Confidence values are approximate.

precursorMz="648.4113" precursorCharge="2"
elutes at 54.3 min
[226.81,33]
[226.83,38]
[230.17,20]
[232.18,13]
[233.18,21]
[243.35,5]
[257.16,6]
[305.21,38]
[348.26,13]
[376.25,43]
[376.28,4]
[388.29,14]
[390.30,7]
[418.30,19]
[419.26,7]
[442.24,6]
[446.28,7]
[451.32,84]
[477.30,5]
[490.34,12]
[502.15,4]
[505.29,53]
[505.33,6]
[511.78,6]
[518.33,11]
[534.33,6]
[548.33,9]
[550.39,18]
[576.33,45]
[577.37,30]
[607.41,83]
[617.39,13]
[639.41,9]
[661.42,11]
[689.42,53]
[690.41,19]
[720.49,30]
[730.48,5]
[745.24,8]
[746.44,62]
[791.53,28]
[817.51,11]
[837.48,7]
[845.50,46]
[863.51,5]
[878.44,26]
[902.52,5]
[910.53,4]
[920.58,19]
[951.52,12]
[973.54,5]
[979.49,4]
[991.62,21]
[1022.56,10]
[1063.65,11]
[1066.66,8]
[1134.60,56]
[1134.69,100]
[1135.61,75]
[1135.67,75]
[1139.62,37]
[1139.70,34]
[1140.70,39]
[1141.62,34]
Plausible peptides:
  (+304.21)-AEALGVK(+304.21) (prob. 99%)
Calculated monoisotopic mass: 1294.8106 Da | Error: -2.0 ppm | Intensity explained: 43% | Bond coverage: 6 of 6 | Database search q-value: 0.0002 | Source protein: DNA topoisomerase 1 (topA, Q6MP96) | Position in protein: 894-900 | Measured neutral mass: 1294.808 Da | Residues the ladder does not order: none
Fragment annotation:
[226.81,33] ?
[226.83,38] ?
[230.17,20] ?
[232.18,13] ?
[233.18,21] ?
[243.35,5] ?
[257.16,6] ?
[305.21,38] tag ion
[348.26,13] a1
[376.25,43] b1
[376.28,4] ?
[388.29,14] ?
[390.30,7] ?
[418.30,19] ?
[419.26,7] ?
[442.24,6] ?
[446.28,7] ?
[451.32,84] y1
[477.30,5] a2
[490.34,12] ?
[502.15,4] ?
[505.29,53] b2
[505.33,6] ?
[511.78,6] ?
[518.33,11] ?
[534.33,6] ?
[548.33,9] a3
[550.39,18] y2
[576.33,45] b3
[577.37,30] ?
[607.41,83] y3
[617.39,13] ?
[639.41,9] precursor-H2O++
[661.42,11] a4
[689.42,53] b4
[690.41,19] ?
[720.49,30] y4
[730.48,5] ?
[745.24,8] ?
[746.44,62] b5
[791.53,28] y5
[817.51,11] a6
[837.48,7] ?
[845.50,46] b6
[863.51,5] ?
[878.44,26] ?
[902.52,5] ?
[910.53,4] ?
[920.58,19] y6
[951.52,12] ?
[973.54,5] ?
[979.49,4] ?
[991.62,21] ?
[1022.56,10] ?
[1063.65,11] ?
[1066.66,8] ?
[1134.60,56] ?
[1134.69,100] ?
[1135.61,75] ?
[1135.67,75] ?
[1139.62,37] ?
[1139.70,34] ?
[1140.70,39] ?
[1141.62,34] ?

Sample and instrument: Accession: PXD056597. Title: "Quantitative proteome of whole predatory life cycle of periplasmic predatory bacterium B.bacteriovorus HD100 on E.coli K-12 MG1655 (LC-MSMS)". The specimen is from Bdellovibrio bacteriovorus HD100. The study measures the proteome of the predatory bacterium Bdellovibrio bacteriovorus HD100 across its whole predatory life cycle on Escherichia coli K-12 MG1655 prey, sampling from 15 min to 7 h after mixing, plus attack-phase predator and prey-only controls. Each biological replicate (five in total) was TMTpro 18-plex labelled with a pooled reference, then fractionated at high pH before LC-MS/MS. Recorded for this sample: strain: HD100 and K-12 MG1655; material: cell pellet; genotype: wild type; medium: Ca/HEPES buffer. The peptides come from proteins digested with trypsin. Tandem mass spectra were obtained on Orbitrap Fusion Lumos.